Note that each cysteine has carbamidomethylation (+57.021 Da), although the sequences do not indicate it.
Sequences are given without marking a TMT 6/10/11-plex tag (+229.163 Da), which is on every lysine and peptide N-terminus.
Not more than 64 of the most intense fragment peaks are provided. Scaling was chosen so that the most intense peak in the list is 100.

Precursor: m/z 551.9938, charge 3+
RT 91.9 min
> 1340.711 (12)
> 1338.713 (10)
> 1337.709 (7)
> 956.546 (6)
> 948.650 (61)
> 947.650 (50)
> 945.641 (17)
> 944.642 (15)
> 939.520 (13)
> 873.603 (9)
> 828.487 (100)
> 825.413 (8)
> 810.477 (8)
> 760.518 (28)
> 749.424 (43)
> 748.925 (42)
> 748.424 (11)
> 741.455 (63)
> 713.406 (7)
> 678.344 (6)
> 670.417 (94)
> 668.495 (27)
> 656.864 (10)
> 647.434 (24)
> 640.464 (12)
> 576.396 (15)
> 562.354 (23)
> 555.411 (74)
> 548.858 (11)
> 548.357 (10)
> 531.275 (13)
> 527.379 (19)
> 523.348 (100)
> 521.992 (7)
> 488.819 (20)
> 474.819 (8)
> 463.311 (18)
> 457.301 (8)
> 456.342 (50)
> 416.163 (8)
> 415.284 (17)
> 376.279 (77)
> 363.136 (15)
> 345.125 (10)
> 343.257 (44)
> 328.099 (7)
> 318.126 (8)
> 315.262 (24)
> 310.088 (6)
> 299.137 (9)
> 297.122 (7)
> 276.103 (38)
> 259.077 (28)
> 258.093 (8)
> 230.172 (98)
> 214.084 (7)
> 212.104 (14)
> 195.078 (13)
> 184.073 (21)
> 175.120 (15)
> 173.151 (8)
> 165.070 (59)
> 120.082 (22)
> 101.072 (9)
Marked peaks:
175.120 → y1+ +R
531.275 → y4+ +PVC
678.344 → y5+ +F
825.413 → y6+ +F
343.257 → b1+ +I
415.284 → b3++ +KE
488.819 → b4++ +F
562.354 → b5++ +F
318.126 → y2-NH3+
315.262 → a1+
120.082 → imm(F)
230.172 → tag ion
Best match: IKEFFPVCR
How sure: 0.90
PTMs: only the fixed ones | Elemental formula: C72[13C]8H126N16[15N]2O17S | Calculated monoisotopic mass: 1652.9478 Da | Precursor mass error: +7.1 ppm | Intensity explained: 18% | Backbone bonds with an ion: 5 of 8 | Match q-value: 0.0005 | Measured neutral mass: 1652.960 Da

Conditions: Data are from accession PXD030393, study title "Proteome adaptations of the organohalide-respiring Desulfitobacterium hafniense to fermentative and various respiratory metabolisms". Sampled organism(s): Desulfitobacterium hafniense DCB-2. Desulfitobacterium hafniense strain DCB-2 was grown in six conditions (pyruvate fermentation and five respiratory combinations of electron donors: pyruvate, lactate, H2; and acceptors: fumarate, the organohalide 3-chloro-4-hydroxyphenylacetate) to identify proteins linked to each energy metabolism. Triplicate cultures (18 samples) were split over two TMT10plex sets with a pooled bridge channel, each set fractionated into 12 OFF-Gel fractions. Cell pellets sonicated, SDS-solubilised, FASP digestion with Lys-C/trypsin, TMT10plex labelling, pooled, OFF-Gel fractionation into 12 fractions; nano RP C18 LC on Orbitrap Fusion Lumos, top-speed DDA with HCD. The digesting enzyme was trypsin. MS/MS on Orbitrap Fusion Lumos, fragmentation by HCD.